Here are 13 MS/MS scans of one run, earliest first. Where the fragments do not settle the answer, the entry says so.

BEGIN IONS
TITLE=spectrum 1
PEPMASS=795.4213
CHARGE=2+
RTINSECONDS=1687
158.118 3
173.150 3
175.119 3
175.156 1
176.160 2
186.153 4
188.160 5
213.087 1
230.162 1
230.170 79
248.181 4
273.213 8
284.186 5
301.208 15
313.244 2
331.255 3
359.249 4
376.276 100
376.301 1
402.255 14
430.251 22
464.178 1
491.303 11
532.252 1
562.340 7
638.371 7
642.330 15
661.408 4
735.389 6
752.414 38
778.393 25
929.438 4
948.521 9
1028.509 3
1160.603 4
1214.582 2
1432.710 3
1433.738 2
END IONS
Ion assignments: 376.276 -> y1+ +K[TMT6plex]; 491.303 -> y2+ +D; 562.340 -> y3+ +A; 661.408 -> y4+ +V; 948.521 -> y7+ +GTE; 1160.603 -> y9+ +PD; 301.208 -> b1+ +[TMT6plex]-A; 430.251 -> b2+ +E; 642.330 -> b4+ +PD; 929.438 -> b7+ +GTE; 1028.509 -> b8+ +V; 1214.582 -> b10+ +AD; 359.249 -> y1-NH3+; 273.213 -> a1+; 402.255 -> a2+; 213.087 -> internal PD; 230.170 -> whole tag
Peptide: [TMT6plex]-AEPDGTEVADK[TMT6plex], fairly high

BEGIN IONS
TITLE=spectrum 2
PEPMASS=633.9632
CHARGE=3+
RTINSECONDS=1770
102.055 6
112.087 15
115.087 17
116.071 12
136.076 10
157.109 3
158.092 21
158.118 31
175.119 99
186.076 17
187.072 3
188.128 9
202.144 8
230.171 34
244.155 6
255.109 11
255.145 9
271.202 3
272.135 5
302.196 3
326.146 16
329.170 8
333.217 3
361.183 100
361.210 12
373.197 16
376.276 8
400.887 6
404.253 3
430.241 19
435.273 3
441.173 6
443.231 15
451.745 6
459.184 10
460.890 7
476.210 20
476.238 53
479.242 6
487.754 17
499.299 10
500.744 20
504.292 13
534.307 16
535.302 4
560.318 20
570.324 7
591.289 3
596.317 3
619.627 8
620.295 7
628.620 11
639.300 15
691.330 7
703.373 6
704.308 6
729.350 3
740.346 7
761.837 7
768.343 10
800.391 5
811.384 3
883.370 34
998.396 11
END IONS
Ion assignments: 175.119 -> y1+ +R; 361.183 -> y3+ +GE; 476.210 -> y4+ +D; 373.197 -> y6++ +LR; 361.210 -> b1+ +[TMT6plex]-M; 476.238 -> b2+ +D; 639.300 -> b3+ +Y; 768.343 -> b4+ +E; 883.370 -> b5+ +D; 998.396 -> b6+ +D; 157.109 -> y1-H2O+; 158.092 -> y1-NH3+; 459.184 -> y4-NH3+; 333.217 -> a1+; 740.346 -> a4+; 187.072 -> internal GE; 272.135 -> internal DR; 102.055 -> imm. E; 112.087 -> imm. R-NH3; 136.076 -> imm. Y; 230.171 -> whole tag
Peptide: [TMT6plex]-MDYEDDRLRDGER isolated at M+1, fairly high

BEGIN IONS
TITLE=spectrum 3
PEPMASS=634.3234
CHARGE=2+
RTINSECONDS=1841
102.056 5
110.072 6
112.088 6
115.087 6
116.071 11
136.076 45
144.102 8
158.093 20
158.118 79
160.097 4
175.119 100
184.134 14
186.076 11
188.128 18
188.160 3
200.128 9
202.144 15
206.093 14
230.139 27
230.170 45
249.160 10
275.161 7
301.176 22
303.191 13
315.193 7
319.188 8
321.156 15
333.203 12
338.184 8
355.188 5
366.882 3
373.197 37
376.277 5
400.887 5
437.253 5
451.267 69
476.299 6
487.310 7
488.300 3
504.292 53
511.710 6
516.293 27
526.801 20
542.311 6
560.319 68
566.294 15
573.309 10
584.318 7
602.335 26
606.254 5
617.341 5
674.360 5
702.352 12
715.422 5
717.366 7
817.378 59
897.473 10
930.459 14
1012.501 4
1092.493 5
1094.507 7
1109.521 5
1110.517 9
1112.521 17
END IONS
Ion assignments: 175.119 -> y1+ +R; 338.184 -> y2+ +Y; 451.267 -> y3+ +L; 566.294 -> y4+ +D; 573.309 -> b2+ +[TMT6plex]-DK[Succinyl]; 702.352 -> b3+ +E; 817.378 -> b4+ +D; 930.459 -> b5+ +L; 158.093 -> y1-NH3+; 321.156 -> y2-NH3+; 674.360 -> a3+; 102.056 -> imm. E; 112.088 -> imm. R-NH3; 136.076 -> imm. Y; 230.170 -> whole tag
Peptide: [TMT6plex]-DK[Succinyl]EDLYR, fairly high

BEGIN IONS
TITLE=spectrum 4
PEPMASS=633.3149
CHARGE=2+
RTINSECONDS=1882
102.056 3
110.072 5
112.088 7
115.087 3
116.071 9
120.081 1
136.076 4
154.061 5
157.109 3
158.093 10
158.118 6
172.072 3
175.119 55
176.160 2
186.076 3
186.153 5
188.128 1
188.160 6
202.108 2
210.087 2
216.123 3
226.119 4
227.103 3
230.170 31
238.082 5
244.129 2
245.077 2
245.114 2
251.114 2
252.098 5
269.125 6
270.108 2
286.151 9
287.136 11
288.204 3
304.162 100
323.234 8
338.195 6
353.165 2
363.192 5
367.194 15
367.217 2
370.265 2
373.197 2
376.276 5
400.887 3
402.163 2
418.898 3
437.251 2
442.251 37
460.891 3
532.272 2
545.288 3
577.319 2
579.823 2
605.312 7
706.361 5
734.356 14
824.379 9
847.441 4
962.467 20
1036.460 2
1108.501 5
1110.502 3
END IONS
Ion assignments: 175.119 -> y1+ +R; 304.162 -> y2+ +E; 532.272 -> y4+ +LD; 824.379 -> y6+ +YE; 442.251 -> b2+ +[TMT6plex]-PD; 605.312 -> b3+ +Y; 734.356 -> b4+ +E; 847.441 -> b5+ +L; 962.467 -> b6+ +D; 157.109 -> y1-H2O+; 158.093 -> y1-NH3+; 286.151 -> y2-H2O+; 287.136 -> y2-NH3+; 402.163 -> y3-NH3+; 577.319 -> a3+; 706.361 -> a4+; 245.077 -> internal DE; 102.056 -> imm. E; 112.088 -> imm. R-NH3; 136.076 -> imm. Y; 230.170 -> whole tag
Peptide: [TMT6plex]-PDYELDER, high

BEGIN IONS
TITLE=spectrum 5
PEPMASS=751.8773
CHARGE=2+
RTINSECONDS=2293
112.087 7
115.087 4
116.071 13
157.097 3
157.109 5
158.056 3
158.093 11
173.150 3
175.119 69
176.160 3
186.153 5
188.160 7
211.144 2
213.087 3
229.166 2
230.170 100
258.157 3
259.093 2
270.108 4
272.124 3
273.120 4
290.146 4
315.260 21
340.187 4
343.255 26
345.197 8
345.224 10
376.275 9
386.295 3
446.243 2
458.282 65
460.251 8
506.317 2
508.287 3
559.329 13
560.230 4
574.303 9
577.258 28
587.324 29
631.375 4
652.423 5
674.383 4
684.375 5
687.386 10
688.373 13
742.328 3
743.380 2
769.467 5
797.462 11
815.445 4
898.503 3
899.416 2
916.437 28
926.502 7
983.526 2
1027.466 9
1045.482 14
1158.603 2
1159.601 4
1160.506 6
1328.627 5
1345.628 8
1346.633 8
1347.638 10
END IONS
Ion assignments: 175.119 -> y1+ +R; 290.146 -> y2+ +D; 577.258 -> y5+ +GSE[Methyl]; 916.437 -> y8+ +PLE; 1045.482 -> y9+ +E; 1160.506 -> y10+ +D; 343.255 -> b1+ +[TMT6plex]-I; 458.282 -> b2+ +D; 587.324 -> b3+ +E; 684.375 -> b4+ +P; 797.462 -> b5+ +L; 926.502 -> b6+ +E; 983.526 -> b7+ +G; 157.109 -> y1-H2O+; 158.093 -> y1-NH3+; 273.120 -> y2-NH3+; 560.230 -> y5-NH3+; 899.416 -> y8-NH3+; 1027.466 -> y9-H2O+; 315.260 -> a1+; 559.329 -> a3+; 769.467 -> a5+; 898.503 -> a6+; 211.144 -> internal PL; 259.093 -> internal E[Methyl]D; 340.187 -> internal EPL; 112.087 -> imm. R-NH3; 230.170 -> whole tag
Peptide: [TMT6plex]-IDEPLEGSE[Methyl]DR, fairly high

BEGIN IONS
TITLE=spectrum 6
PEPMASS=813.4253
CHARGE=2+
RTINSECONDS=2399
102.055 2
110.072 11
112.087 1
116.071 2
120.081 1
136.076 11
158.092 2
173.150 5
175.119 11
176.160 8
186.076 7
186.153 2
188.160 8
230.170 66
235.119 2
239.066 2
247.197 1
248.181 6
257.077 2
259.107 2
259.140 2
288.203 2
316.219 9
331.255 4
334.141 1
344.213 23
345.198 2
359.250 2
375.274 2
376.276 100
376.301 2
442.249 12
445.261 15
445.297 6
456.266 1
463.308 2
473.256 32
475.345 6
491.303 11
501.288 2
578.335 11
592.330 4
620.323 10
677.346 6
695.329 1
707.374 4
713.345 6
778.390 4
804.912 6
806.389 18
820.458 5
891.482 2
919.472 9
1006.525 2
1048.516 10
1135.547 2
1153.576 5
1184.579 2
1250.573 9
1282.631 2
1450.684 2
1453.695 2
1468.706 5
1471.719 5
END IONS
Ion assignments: 376.276 -> y1+ +K[TMT6plex]; 491.303 -> y2+ +N[Deamidated]; 578.335 -> y3+ +S; 707.374 -> y4+ +E; 820.458 -> y5+ +L; 1006.525 -> y7+ +GE; 1282.631 -> y9+ +EF; 344.213 -> b1+ +[TMT6plex]-N; 473.256 -> b2+ +E; 620.323 -> b3+ +F; 677.346 -> b4+ +G; 806.389 -> b5+ +E; 919.472 -> b6+ +L; 1048.516 -> b7+ +E; 1135.547 -> b8+ +S; 1250.573 -> b9+ +N[Deamidated]; 359.250 -> y1-NH3+; 316.219 -> a1+; 445.261 -> a2+; 592.330 -> a3+; 778.390 -> a5+; 891.482 -> a6+; 804.912 -> p-NH3++; 334.141 -> internal EFG; 102.055 -> imm. E; 120.081 -> imm. F; 230.170 -> whole tag
Peptide: [TMT6plex]-NEFGELESN[Deamidated]K[TMT6plex], high

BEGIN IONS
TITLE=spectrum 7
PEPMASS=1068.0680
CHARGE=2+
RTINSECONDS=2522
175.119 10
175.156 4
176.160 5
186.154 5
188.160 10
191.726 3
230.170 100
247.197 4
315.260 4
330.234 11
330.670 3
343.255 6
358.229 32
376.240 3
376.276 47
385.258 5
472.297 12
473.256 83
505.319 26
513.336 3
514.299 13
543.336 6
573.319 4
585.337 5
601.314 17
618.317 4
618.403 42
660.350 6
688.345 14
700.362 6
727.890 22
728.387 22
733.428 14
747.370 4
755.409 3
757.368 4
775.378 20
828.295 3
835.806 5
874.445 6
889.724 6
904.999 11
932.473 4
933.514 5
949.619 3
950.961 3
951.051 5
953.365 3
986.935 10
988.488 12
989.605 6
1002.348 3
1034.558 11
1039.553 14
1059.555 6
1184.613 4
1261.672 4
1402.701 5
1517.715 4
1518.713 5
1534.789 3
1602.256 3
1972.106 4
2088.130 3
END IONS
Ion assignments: 376.276 -> y1+ +K[TMT6plex]; 505.319 -> y2+ +E; 618.403 -> y3+ +I; 733.428 -> y4+ +D; 933.514 -> y6+ +AE; 1034.558 -> y7+ +T; 1261.672 -> y10+ +GGL; 358.229 -> b1+ +[TMT6plex]-Q; 473.256 -> b2+ +D; 601.314 -> b3+ +Q; 688.345 -> b4+ +S; 775.378 -> b5+ +S; 874.445 -> b6+ +V; 988.488 -> b8+ +GG; 1402.701 -> b12+; 1517.715 -> b13+ +D; 757.368 -> b5-H2O+; 1184.613 -> b10-H2O+; 330.234 -> a1+; 573.319 -> a3+; 660.350 -> a4+; 1059.555 -> p-NH3++; 230.170 -> whole tag; 1518.713 -> b13+ M+1
Peptide: [TMT6plex]-QDQSSVGGLTAEDIEK[TMT6plex], high

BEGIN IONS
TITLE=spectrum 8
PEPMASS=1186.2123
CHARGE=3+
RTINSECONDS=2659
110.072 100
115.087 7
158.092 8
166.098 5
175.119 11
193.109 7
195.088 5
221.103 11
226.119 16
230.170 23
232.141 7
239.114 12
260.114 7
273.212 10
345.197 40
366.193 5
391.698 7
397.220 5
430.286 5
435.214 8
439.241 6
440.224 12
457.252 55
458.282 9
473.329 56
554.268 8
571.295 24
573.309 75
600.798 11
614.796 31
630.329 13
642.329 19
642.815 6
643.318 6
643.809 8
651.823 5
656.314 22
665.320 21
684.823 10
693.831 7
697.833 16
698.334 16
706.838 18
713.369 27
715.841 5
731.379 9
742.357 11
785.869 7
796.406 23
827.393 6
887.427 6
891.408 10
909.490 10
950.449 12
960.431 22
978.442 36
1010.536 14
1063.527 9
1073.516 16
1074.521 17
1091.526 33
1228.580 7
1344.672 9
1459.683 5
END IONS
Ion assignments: 175.119 -> y1+ +R; 232.141 -> y2+ +G; 457.252 -> y4+ +PQ; 571.295 -> y5+ +N; 642.329 -> y6+ +A; 713.369 -> y7+ +A; 345.197 -> b1+ +[TMT6plex]-D; 458.282 -> b2+ +L; 573.309 -> b3+ +D; 630.329 -> b4+ +G; 731.379 -> b5+ +T; 891.408 -> b6+ +C[Carbamidomethyl]; 978.442 -> b7+ +S; 1091.526 -> b8+ +L; 1228.580 -> b9+ +H; 614.796 -> b9++; 665.320 -> b10++ +T; 715.841 -> b11++ +T; 158.092 -> y1-NH3+; 439.241 -> y4-H2O+; 440.224 -> y4-NH3+; 554.268 -> y5-NH3+; 796.406 -> y8-CH4SO+; 909.490 -> y9-CH4SO+; 1010.536 -> y10-CH4SO+; 1344.672 -> y13-CH4SO+; 960.431 -> b7-H2O+; 1073.516 -> b8-H2O+; 656.314 -> b10-H2O++; 706.838 -> b11-H2O++; 742.357 -> b12-H2O++; 785.869 -> b13-H2O++; 950.449 -> b16-H2O++; 430.286 -> a2+; 1063.527 -> a8+; 221.103 -> internal HT-H2O; 226.119 -> internal PQ; 239.114 -> internal HT; 110.072 -> imm. H; 230.170 -> whole tag; 1074.521 -> b8-H2O+ M+1
Peptide: [TMT6plex]-DLDGTC[Carbamidomethyl]SLHTTASTLDDDGNYTIM[Oxidation]AANPQGR isolated at M+1, high

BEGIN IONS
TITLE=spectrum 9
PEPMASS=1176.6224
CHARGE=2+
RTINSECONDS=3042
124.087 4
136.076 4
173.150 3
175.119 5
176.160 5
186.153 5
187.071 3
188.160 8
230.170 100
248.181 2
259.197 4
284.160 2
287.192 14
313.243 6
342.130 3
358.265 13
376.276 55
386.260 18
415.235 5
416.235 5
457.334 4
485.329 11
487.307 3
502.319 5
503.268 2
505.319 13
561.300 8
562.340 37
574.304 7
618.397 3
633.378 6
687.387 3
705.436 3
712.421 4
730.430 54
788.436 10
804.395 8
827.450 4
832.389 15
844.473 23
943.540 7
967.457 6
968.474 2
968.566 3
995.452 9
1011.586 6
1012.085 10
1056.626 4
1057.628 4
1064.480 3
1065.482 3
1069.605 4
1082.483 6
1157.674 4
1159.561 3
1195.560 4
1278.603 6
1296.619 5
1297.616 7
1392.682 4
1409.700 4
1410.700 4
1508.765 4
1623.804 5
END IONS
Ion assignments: 376.276 -> y1+ +K[TMT6plex]; 505.319 -> y2+ +E; 562.340 -> y3+ +G; 633.378 -> y4+ +A; 730.430 -> y5+ +P; 844.473 -> y6+ +N; 943.540 -> y7+ +V; 1056.626 -> y8+ +L; 1157.674 -> y9+ +T; 832.389 -> b5+; 995.452 -> b6+ +Y; 1082.483 -> b7+ +S; 1195.560 -> b8+ +L; 1296.619 -> b9+ +T; 1409.700 -> b10+ +L; 1508.765 -> b11+ +V; 358.265 -> y1-H2O+; 487.307 -> y2-H2O+; 712.421 -> y5-H2O+; 827.450 -> y6-NH3+; 1064.480 -> b7-H2O+; 1278.603 -> b9-H2O+; 1392.682 -> b10-NH3+; 804.395 -> a5+; 967.457 -> a6+; 187.071 -> internal GE; 136.076 -> imm. Y; 230.170 -> whole tag; 1057.628 -> y8+ M+1; 1065.482 -> b7-H2O+ M+1; 1297.616 -> b9+ M+1; 1410.700 -> b10+ M+1
Peptide: [TMT6plex]-DDSGK[Succinyl]YSLTLVNPAGEK[TMT6plex], fairly high

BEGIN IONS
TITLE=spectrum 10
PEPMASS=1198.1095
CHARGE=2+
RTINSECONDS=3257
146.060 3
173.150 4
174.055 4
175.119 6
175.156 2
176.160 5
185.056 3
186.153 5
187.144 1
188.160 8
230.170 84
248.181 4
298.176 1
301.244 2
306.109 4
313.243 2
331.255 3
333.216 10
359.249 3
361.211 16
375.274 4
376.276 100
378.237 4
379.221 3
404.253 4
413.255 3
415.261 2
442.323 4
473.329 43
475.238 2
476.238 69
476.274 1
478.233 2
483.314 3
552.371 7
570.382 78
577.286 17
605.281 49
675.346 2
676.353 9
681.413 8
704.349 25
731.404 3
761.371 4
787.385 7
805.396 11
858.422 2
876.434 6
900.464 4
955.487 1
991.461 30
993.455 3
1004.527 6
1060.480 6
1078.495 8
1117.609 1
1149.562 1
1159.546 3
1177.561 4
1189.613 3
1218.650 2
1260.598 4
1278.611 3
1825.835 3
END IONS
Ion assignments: 376.276 -> y1+ +K[TMT6plex]; 473.329 -> y2+ +P; 570.382 -> y3+ +P; 1004.527 -> y6+ +SW[Dioxidation]E; 1117.609 -> y7+ +L; 1218.650 -> y8+ +T; 361.211 -> b1+ +[TMT6plex]-M; 476.238 -> b2+ +D; 605.281 -> b3+ +E; 704.349 -> b4+ +V; 805.396 -> b5+ +T; 876.434 -> b6+ +A; 991.461 -> b7+ +D; 1078.495 -> b8+ +S; 1177.561 -> b9+ +V; 1278.611 -> b10+ +T; 1825.835 -> b14+; 359.249 -> y1-NH3+; 552.371 -> y3-H2O+; 681.413 -> y4-H2O+; 900.464 -> y5-NH3+; 787.385 -> b5-H2O+; 858.422 -> b6-H2O+; 1060.480 -> b8-H2O+; 1159.546 -> b9-H2O+; 1260.598 -> b10-H2O+; 333.216 -> a1+; 577.286 -> a3+; 676.353 -> a4+; 1149.562 -> a9+; 306.109 -> internal SW[Dioxidation]; 230.170 -> whole tag
Peptide: [TMT6plex]-MDEVTADSVTLSW[Dioxidation]EPPK[TMT6plex], fairly high

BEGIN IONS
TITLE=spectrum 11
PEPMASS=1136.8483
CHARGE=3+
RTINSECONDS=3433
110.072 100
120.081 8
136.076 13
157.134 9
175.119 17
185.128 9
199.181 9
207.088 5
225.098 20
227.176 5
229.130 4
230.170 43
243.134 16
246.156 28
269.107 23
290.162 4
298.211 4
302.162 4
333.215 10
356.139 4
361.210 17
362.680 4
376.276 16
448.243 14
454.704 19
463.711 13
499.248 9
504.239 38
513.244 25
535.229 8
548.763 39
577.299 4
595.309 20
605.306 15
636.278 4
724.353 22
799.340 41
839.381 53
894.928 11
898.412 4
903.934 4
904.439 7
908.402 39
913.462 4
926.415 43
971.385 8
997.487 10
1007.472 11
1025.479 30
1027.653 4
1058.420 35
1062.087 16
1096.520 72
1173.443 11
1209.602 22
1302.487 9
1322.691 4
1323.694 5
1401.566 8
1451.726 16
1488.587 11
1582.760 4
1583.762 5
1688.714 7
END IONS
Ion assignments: 175.119 -> y1+ +R; 246.156 -> y2+ +A; 535.229 -> y4+ +C[Carbamidomethyl]E; 636.278 -> y5+ +T; 799.340 -> y6+ +Y; 971.385 -> y8+ +GD; 1058.420 -> y9+ +S; 1173.443 -> y10+ +D; 1302.487 -> y11+ +E; 1401.566 -> y12+ +V; 1488.587 -> y13+ +S; 1688.714 -> y15+ +SL; 361.210 -> b1+ +[TMT6plex]-M; 448.243 -> b2+ +S; 595.309 -> b3+ +F; 724.353 -> b4+ +E; 839.381 -> b5+ +D; 926.415 -> b6+ +S; 1025.479 -> b7+ +V; 1096.520 -> b8+ +A; 1209.602 -> b9+ +I; 1322.691 -> b10+ +L; 1451.726 -> b11+ +E; 1582.760 -> b12+ +M; 903.934 -> b14++ +HS; 229.130 -> y2-NH3+; 577.299 -> b3-H2O+; 908.402 -> b6-H2O+; 1007.472 -> b7-H2O+; 894.928 -> b14-H2O++; 333.215 -> a1+; 898.412 -> a6+; 997.487 -> a7+; 157.134 -> internal AI-CO; 185.128 -> internal AI; 199.181 -> internal IL-CO; 207.088 -> internal HS-H2O; 225.098 -> internal HS; 227.176 -> internal IL; 243.134 -> internal LE; 269.107 -> internal MH; 298.211 -> internal AIL; 356.139 -> internal MHS; 110.072 -> imm. H; 120.081 -> imm. F; 136.076 -> imm. Y; 230.170 -> whole tag; 904.439 -> b14++ M+1; 1323.694 -> b10+ M+1; 1583.762 -> b12+ M+1
Peptide: [TMT6plex]-MSFEDSVAILEMHSLSVEDSGDYTC[Carbamidomethyl]EAR isolated at M+1, high

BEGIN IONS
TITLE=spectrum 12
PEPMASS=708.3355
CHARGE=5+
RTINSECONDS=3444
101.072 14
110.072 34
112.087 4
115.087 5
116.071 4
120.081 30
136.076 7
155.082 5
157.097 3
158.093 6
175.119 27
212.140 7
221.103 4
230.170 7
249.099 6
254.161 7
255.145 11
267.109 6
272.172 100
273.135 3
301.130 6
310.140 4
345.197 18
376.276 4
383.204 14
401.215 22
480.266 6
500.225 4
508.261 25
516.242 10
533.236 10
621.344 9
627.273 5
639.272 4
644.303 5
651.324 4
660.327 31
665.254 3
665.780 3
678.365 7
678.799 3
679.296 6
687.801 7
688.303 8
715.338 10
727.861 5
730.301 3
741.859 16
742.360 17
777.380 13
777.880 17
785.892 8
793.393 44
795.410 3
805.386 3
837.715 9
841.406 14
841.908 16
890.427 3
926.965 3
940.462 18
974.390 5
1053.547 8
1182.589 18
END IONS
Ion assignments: 175.119 -> y1+ +R; 272.172 -> y2+ +P; 401.215 -> y3+ +E; 516.242 -> y4+ +D; 644.303 -> y5+ +Q; 715.338 -> y6+ +A; 639.272 -> y11++; 687.801 -> y12++ +P; 345.197 -> b1+ +[TMT6plex]-D; 508.261 -> b2+ +Y; 621.344 -> b3+ +L; 678.365 -> b4+ +G; 793.393 -> b5+ +D; 940.462 -> b6+ +F; 1053.547 -> b7+ +I; 1182.589 -> b8+ +E; 660.327 -> b9++ +H; 741.859 -> b10++ +Y; 777.380 -> b11++ +A; 841.406 -> b12++ +Q; 158.093 -> y1-NH3+; 254.161 -> y2-H2O+; 255.145 -> y2-NH3+; 383.204 -> y3-H2O+; 627.273 -> y5-NH3+; 678.799 -> y12-H2O++; 651.324 -> b9-H2O++; 480.266 -> a2+; 155.082 -> internal GP; 249.099 -> internal EH-H2O; 267.109 -> internal EH; 273.135 -> internal HY-CO; 301.130 -> internal HY; 500.225 -> internal HYAQ; 101.072 -> imm. Q; 110.072 -> imm. H; 112.087 -> imm. R-NH3; 120.081 -> imm. F; 136.076 -> imm. Y; 230.170 -> whole tag; 688.303 -> y12++ M+1; 742.360 -> b10++ M+1; 777.880 -> b11++ M+1; 841.908 -> b12++ M+1
Peptide: [TMT6plex]-DYLGDFIEHYAQLGPSQPPDLAQAQDEPR with a calcium ion in place of two protons (+37.947 Da); the site is not settled, fairly high

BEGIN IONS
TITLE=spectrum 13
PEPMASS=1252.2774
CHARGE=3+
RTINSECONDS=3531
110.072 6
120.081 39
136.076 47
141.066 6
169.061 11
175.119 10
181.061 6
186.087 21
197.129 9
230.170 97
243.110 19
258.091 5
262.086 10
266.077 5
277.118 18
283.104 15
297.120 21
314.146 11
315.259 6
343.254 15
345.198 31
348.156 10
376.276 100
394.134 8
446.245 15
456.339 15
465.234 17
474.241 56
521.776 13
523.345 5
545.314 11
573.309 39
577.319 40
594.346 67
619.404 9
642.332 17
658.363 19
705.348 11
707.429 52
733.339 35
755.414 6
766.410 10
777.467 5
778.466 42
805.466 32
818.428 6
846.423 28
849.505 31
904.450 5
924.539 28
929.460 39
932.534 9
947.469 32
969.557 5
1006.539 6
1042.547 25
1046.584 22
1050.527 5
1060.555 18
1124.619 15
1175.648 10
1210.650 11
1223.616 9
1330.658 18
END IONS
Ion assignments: 376.276 -> y1+ +K[TMT6plex]; 594.346 -> y2+ +W[Dioxidation]; 707.429 -> y3+ +L; 778.466 -> y4+ +A; 849.505 -> y5+ +A; 345.198 -> b1+ +[TMT6plex]-D; 474.241 -> b2+ +E; 573.309 -> b3+ +V; 733.339 -> b4+ +C[Carbamidomethyl]; 846.423 -> b5+ +L; 947.469 -> b6+ +T; 1060.555 -> b7+ +L; 1223.616 -> b8+ +Y; 577.319 -> y2-NH3+; 1046.584 -> y7-CH4SO+; 929.460 -> b6-H2O+; 1042.547 -> b7-H2O+; 446.245 -> a2+; 545.314 -> a3+; 705.348 -> a4+; 818.428 -> a5+; 186.087 -> internal AN; 243.110 -> internal NQ; 262.086 -> internal NM[Oxidation]; 277.118 -> internal FE; 314.146 -> internal ANQ; 348.156 -> internal FEA; 120.081 -> imm. F; 136.076 -> imm. Y; 230.170 -> whole tag
Peptide: [TMT6plex]-DEVC[Carbamidomethyl]LTLYGDGAANQGQIFEAYNM[Oxidation]AALW[Dioxidation]K[TMT6plex], low

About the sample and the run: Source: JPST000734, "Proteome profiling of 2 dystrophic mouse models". Organism(s): Mus musculus. The sample: strain: C57BL/6 background; material: tibialis anterior muscle; health: mixed: healthy and Duchenne muscular dystrophy models; time: 80 weeks of age; multiplexed genotypes: wild type, mdx, mdx52 (3 mice each); fraction: IEF fraction 09. The peptides result from digestion with trypsin. Fragment spectra were generated by HCD and measured on Q Exactive.